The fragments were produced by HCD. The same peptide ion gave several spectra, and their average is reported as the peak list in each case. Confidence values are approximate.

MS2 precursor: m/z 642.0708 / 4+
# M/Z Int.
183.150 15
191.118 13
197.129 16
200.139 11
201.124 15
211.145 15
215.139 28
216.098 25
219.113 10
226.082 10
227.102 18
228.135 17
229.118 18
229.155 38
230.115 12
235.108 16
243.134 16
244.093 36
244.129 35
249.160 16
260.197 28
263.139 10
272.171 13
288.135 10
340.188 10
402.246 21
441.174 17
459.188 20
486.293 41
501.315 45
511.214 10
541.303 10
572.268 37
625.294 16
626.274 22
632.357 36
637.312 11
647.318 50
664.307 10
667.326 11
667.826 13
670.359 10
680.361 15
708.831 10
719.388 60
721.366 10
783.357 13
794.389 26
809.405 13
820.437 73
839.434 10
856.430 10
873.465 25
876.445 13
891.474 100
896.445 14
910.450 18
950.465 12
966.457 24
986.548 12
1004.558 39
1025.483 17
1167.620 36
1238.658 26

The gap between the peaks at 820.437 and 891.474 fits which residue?
Taking the difference yields 71.037, in agreement with alanine (A), residue mass 71.037.

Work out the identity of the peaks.
m/z 200.139: int(NL-CO)
m/z 201.124: int(LD-CO)
m/z 216.098: a2+
m/z 226.082: b2-H2O+
m/z 228.135: int(NL)
m/z 229.118: int(LD)
m/z 235.108: int(AY)
m/z 244.093: b2+
m/z 402.246: y3+
m/z 441.174: b4-H2O+
m/z 459.188: b4+
m/z 501.315: y4+
m/z 572.268: b5+
m/z 625.294: b6-H2O+
m/z 626.274: b6-NH3+
m/z 632.357: y5+
m/z 719.388: y6+
m/z 820.437: y7+
m/z 873.465: y8-H2O+
m/z 891.474: y8+
m/z 896.445: y17-H2O++
m/z 986.548: y9-H2O+
m/z 1004.558: y9+
m/z 1167.620: y10+
m/z 1238.658: y11+

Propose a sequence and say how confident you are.
* NESQLALDGGDNLAYIATSMVNLR (99%)

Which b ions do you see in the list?
b2, b4 and b5.

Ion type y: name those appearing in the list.
y3, y4, y5, y6, y7, y8, y9, y10 and y11.

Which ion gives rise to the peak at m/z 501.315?
m/z 501.315, ion y4+, the last 4 residues (VNLR), charge 1+.